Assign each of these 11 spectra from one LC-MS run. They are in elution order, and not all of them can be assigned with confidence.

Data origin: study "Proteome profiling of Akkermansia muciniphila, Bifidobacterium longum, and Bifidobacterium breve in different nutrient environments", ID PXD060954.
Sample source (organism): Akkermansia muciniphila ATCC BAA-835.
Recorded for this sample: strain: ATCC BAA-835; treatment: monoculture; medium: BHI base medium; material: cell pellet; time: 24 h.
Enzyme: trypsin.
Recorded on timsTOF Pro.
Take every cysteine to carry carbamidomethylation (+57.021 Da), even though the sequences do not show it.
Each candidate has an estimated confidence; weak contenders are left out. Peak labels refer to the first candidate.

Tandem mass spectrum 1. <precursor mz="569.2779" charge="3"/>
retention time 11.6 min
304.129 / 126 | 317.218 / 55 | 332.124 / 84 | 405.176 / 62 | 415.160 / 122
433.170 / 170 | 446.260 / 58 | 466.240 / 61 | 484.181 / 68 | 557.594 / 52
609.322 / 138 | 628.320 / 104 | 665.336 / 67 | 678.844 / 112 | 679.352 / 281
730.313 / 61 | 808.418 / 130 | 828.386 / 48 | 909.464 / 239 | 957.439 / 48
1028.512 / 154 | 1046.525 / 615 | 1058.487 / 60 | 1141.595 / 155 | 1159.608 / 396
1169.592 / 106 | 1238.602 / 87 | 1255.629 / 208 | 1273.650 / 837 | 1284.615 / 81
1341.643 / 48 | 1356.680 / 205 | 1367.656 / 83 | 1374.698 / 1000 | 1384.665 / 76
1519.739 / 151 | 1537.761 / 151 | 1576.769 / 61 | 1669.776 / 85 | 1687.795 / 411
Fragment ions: no ion series assigned
Top hit: not identified
Precursor neutral mass: 1704.812 Da

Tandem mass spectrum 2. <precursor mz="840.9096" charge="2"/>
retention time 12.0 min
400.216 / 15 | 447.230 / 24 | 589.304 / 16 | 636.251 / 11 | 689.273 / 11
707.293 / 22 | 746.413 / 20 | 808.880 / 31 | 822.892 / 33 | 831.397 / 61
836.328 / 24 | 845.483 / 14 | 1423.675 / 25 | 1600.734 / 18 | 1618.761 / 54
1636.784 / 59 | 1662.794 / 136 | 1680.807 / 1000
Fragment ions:
y5	447.230
y8 +ISV	746.413
y9 +V	845.483
y14	1423.675
b5	636.251
b6 +A	707.293
b7 +E	836.328
b6-H2O	689.273
parent	1680.807
Top hit: EKPQEAEVISVGTGGR + an aluminium ion in place of three protons (+23.958 Da) (site open)
Chance of being right: 40%
Precursor neutral mass: 1679.805 Da

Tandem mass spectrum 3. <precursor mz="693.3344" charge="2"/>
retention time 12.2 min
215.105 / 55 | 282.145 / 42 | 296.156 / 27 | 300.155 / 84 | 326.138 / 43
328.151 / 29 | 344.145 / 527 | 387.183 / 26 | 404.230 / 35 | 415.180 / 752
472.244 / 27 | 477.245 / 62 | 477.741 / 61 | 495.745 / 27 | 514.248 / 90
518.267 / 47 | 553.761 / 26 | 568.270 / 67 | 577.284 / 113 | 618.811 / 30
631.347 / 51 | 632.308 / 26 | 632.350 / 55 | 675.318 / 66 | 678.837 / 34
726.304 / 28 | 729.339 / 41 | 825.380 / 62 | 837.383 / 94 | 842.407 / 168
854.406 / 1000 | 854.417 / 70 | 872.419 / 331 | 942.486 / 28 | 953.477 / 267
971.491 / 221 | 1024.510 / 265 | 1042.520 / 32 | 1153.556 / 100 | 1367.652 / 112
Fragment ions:
y4	404.230
y5 +N	518.267
y6 +I	631.347
y9 +GS[Dehydrated]D	872.419
y10 +V	971.491
y11 +A	1042.520
b2 +DV	215.105
b3 +E	344.145
b4 +A	415.180
b5 +V	514.248
y7-NH3	729.339
y9-H2O	854.417
y10-H2O	953.477
y10-H2O(2+)	477.245
y10-NH3(2+)	477.741
y11-H2O	1024.510
y12-H2O	1153.556
y12-H2O(2+)	577.284
b3-H2O	326.138
VEA-H2O internal	282.145
VEA internal	300.155
Top hit: DVEAVGS[Dehydrated]DINSAAR
Chance of being right: 55%
Next best: DVEAVGSD[Dehydrated]INSAAR (35%)
The site of the modification is ambiguous.
Precursor neutral mass: 1384.654 Da

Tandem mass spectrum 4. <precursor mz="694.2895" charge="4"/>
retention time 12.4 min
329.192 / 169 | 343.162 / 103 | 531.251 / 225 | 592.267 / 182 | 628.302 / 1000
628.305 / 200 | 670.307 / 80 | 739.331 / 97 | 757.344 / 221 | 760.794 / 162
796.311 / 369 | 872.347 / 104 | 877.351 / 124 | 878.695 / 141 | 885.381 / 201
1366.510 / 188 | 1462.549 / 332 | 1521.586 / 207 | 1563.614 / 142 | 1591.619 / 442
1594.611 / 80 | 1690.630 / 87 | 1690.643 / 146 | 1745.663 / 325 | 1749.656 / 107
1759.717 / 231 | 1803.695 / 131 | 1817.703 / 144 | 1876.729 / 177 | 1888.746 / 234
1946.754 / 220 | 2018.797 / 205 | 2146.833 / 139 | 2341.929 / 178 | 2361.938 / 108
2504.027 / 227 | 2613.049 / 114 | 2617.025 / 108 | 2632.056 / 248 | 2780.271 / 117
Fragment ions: no ion series assigned
Top hit: unidentified
Precursor neutral mass: 2773.129 Da

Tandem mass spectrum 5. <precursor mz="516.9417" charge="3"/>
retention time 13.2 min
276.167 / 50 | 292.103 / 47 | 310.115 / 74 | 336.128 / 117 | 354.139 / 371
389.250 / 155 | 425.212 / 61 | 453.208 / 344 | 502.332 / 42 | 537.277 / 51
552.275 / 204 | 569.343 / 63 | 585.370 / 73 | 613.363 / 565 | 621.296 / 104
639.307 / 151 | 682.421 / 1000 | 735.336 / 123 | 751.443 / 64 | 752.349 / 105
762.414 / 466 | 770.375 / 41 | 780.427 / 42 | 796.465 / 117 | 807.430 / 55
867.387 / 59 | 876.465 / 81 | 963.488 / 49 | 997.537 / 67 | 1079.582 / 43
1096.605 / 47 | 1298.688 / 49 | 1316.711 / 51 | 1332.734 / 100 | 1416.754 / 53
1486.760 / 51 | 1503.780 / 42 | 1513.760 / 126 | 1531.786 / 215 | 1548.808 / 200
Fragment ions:
y2 +TR	276.167
y3 +L	389.250
y4 +L	502.332
y5 +T[Dehydrated]	585.370
y6 +P	682.421
y7 +N	796.465
y9 +SN	997.537
y10 +V	1096.605
y12 +HV	1332.734
b3 +DTH	354.139
b4 +V	453.208
b5 +V	552.275
b6 +S	639.307
b8 +NN	867.387
y10-NH3	1079.582
y13-NH3	1416.754
b3-H2O	336.128
b6-H2O	621.296
b7-H2O	735.336
a4	425.212
parent	1548.808
Top hit: DTHVVSNNPT[Dehydrated]LLTR
Chance of being right: 90%
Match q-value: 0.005 | Precursor neutral mass: 1547.803 Da

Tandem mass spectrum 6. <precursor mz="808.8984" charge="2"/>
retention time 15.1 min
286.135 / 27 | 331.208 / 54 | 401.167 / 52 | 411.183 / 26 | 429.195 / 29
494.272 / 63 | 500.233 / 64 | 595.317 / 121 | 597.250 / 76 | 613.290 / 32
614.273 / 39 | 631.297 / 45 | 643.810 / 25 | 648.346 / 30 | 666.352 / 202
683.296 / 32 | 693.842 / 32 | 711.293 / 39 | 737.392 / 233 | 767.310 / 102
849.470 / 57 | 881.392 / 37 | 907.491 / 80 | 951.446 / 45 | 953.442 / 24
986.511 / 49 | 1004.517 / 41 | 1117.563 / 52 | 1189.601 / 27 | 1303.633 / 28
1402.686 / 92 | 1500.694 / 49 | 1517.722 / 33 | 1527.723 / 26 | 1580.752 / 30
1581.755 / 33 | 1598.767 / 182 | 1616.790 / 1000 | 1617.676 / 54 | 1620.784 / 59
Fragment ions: no ion series assigned
Top hit: not identified
Precursor neutral mass: 1615.782 Da

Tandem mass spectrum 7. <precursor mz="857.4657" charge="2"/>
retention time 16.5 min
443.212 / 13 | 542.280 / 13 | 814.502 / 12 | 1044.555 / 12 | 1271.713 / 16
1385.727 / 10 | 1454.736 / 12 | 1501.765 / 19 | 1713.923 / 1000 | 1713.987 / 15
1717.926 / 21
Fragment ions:
y8	814.502
y10 +DN[Deamidated]	1044.555
y12 +VK	1271.713
y14 +DD	1501.765
b4	443.212
b5 +V	542.280
b14	1454.736
parent	1713.923
Top hit: VLDDVKDN[Deamidated]AAVEIAIK
Chance of being right: 85%
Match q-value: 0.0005 | Precursor neutral mass: 1712.917 Da

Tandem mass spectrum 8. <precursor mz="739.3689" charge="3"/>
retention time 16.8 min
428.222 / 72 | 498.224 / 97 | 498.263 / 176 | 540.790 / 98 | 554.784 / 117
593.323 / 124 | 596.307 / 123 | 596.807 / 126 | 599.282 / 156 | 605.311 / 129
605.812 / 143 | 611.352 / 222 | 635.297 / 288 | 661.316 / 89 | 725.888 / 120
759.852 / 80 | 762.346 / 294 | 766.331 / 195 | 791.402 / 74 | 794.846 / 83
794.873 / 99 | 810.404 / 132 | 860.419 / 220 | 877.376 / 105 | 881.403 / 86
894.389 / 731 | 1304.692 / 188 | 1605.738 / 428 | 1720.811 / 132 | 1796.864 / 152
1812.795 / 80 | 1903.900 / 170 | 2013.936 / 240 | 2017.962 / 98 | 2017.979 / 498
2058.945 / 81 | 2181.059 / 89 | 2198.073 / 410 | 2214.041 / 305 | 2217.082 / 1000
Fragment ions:
y6	635.297
y7 +M	766.331
y8 +Q	894.389
y12(2+)	661.316
y15(2+) +GT[Dehydrated]G	759.852
y16 +S	1605.738
y19 +NAI	1903.900
b5	498.263
b14-H2O	1304.692
Top hit: AQLNAISGT[Dehydrated]GNVTIQMTDASNK
Chance of being right: 30%
Next best: AQLNAIS[Dehydrated]GTGNVTIQMTDASNK (5%)
The site of the modification is ambiguous.
Precursor neutral mass: 2215.085 Da

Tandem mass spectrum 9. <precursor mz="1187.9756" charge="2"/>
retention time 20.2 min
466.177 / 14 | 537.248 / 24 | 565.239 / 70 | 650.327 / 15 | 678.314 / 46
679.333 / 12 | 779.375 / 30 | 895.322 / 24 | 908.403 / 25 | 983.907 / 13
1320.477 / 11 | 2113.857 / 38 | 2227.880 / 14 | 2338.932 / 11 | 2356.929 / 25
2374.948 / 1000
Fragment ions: no ion series assigned
Top hit: unidentified
Precursor neutral mass: 2373.937 Da

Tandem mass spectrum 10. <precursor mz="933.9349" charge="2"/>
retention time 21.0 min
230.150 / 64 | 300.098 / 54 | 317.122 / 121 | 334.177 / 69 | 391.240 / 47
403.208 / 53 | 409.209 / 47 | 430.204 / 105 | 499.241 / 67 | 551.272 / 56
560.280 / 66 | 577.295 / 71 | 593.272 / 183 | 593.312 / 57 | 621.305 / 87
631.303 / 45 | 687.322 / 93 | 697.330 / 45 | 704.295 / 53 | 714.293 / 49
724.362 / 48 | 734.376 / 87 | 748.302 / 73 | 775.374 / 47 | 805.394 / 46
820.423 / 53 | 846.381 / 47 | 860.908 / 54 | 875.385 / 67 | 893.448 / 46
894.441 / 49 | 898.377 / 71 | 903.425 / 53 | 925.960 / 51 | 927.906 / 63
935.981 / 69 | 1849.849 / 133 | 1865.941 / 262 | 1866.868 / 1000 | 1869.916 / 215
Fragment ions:
y7	687.322
y9 +GM	875.385
b2 +W[Oxidation]N	317.122
b3 +L	430.204
b4 +Y	593.272
b2-NH3	300.098
b5-NH3	704.295
b7-H2O	903.425
Top hit: W[Oxidation]NLYQSIAGMGADKPAE
Chance of being right: 40%
Precursor neutral mass: 1865.855 Da

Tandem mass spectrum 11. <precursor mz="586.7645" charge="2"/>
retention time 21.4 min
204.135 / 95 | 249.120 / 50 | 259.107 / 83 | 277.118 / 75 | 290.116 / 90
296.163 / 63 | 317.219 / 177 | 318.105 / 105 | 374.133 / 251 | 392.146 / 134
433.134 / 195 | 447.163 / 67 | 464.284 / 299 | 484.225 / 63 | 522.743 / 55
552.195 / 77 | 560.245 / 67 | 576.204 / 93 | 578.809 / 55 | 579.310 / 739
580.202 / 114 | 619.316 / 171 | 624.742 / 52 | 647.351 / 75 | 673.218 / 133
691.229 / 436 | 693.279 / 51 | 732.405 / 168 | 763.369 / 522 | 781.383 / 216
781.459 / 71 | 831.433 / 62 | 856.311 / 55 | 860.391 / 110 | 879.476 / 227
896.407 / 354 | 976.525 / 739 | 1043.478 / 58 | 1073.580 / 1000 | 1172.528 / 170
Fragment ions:
y2 +GK	204.135
y3 +I	317.219
y4 +F	464.284
y5 +D	579.310
y6 +W[Oxidation]	781.383
y7 +D	896.407
y8 +F	1043.478
b2 +EF	277.118
b3 +D	392.146
b6 +W[Oxidation]DF	856.311
y6-H2O	763.369
b2-H2O	259.107
b3-H2O	374.133
b4-H2O	576.204
b5-H2O	691.229
a2	249.120
parent	1172.528
DW[Oxidation] internal	318.105
DW[Oxidation]D internal	433.134
FDW[Oxidation]D internal	580.202
Top hit: EFDW[Oxidation]DFIGK
Chance of being right: 90%
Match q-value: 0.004 | Precursor neutral mass: 1171.514 Da